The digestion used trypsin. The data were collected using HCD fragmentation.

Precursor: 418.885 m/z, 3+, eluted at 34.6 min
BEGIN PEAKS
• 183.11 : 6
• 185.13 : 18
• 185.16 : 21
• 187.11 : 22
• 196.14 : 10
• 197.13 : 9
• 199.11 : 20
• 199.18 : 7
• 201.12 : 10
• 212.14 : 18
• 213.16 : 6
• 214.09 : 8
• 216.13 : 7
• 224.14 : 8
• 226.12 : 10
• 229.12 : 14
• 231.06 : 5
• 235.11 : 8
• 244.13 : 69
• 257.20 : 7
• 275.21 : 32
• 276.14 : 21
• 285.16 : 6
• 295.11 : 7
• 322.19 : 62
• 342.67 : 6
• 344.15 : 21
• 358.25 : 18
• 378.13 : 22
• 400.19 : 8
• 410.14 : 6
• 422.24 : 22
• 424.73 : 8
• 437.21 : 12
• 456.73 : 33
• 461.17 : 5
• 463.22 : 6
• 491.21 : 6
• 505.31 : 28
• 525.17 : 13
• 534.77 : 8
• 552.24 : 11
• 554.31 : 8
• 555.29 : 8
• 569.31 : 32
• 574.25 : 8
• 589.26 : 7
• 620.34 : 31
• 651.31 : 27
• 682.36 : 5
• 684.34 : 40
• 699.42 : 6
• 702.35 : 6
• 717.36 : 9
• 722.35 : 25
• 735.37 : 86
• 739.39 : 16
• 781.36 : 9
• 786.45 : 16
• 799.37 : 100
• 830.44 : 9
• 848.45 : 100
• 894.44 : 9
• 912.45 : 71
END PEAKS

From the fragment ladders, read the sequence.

Neutral mass 1253.633 Da (precursor m/z 418.885, 3+).

y series | from C-terminus | start H2O + H+ (19.018):
y2 275.21: +256.19 = possibly K + K
y3 422.24: +147.03 = M(+15.99)
y4 569.31: +147.07 = F
y5 684.34: +115.03 = D
y6 799.37: +115.03 = D
y7 912.45: +113.08 = L/I
From: last y ion; to: whole peptide (MH+); difference: 342.19 = a gap that fits R + W (order open)

The b-ion series, read from the N-terminus, with a start of 1.007 (one proton):
b2 187.11: +186.10 = a gap that fits S + V (order open)
b3 244.13: +57.02 = G

Given the precursor mass, the b ion at 244.13 and the y ion at 912.45 break bonds that are 99.07 apart: V

So far the sequence reads [gap 186.10]GVLDDFM[Oxidation][gap 256.19], with masses in place of the unread parts. Mass does not tell L from I, so L stands for either.

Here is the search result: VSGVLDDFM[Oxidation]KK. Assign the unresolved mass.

186.10 = VS (calculated 186.100)
256.19 = KK (calculated 256.190)
Its calculated mass is 1253.633 Da, and the precursor gives 1253.633.

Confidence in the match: 99%
Peak labels:
y2 275.21
y3 422.24
y4 569.31
y4^2+ 285.16
y5 684.34
y5^2+ 342.67
y6 799.37
y6^2+ 400.19
y7 912.45
y7^2+ 456.73
y9^2+ 534.77
b2 187.11
b3 244.13
y2-H2O 257.20
y3-CH4SO 358.25
y4-CH4SO 505.31
y5-CH4SO 620.34
y6-CH4SO 735.37
y6-H2O 781.36
y7-CH4SO 848.45
y7-H2O 894.44
y7-CH4SO^2+ 424.73
b3-H2O 226.12
a3 216.13
int LDD 344.15
int DDF 378.13
int DFM[Oxidation] 410.14
int LDDF 491.21
int DDFM[Oxidation] 525.17